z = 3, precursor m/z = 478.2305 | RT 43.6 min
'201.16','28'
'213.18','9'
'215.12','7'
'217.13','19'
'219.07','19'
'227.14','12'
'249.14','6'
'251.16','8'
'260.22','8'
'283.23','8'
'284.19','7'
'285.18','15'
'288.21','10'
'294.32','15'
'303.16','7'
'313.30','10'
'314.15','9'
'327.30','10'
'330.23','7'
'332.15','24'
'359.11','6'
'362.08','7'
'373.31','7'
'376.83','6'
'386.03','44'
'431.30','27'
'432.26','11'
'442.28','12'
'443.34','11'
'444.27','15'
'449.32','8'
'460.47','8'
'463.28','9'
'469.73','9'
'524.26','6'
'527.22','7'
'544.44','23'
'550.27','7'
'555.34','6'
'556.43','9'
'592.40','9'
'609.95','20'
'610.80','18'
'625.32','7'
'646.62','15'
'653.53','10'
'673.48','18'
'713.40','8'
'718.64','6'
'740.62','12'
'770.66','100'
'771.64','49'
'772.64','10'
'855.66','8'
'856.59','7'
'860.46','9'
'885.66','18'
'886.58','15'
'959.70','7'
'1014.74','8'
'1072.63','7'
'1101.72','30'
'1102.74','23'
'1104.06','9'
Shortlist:
1. LSMSEDPEIHFK - 99%
Modifications: none; Formula: C63H97N15O21S; Precursor mass error: -0.5 ppm; Matched intensity: 46%; Bonds covered: 9 of 11; Precursor neutral mass: 1431.670 Da; Cleavage: one end was not made by the enzyme; Residues the ladder does not order: L1-S2, F11-K12
Assigned peaks:
m/z 770.66: y6
m/z 771.64: y6 isotope
m/z 386.03: y6++
m/z 1101.72: y9
m/z 201.16: b2
m/z 431.30: y3
m/z 332.15: b3 or b6++
m/z 544.44: y4
m/z 1102.74: y9 isotope
m/z 673.48: y5
m/z 885.66: y7
m/z 294.32: y2
m/z 1014.74: y8
m/z 376.83: y6-H2O++

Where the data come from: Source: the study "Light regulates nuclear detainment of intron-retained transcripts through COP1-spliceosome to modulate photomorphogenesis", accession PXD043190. Sampled organism(s): Arabidopsis thaliana. Sample conditions: genotype: DCS4 overexpression (Flag tag); treatment: immunoprecipitation bait DCS4 (Flag tag). The protein sample was treated with trypsin for digestion. Acquisition details: instrument Orbitrap Fusion, fragmentation HCD. Fragments were measured at unit resolution, so match them within 0.5 m/z.